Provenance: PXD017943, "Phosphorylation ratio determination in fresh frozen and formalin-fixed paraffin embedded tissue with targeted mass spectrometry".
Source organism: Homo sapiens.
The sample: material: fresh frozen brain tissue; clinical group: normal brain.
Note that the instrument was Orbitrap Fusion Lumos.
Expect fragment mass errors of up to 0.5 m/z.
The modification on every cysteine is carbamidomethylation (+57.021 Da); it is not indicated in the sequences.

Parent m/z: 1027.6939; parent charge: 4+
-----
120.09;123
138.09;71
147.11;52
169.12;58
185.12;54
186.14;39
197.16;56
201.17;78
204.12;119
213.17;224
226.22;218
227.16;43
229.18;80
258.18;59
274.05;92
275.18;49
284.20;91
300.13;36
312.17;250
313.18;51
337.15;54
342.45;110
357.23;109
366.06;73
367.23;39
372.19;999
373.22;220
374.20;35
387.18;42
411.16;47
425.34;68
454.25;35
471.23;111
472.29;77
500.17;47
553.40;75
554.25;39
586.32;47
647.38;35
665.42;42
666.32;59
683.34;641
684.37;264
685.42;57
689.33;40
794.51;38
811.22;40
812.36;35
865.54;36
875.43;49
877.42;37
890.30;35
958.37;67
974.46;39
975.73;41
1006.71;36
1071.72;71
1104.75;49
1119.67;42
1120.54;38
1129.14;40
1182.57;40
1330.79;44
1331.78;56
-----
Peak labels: none made
Best match: no peptide assigned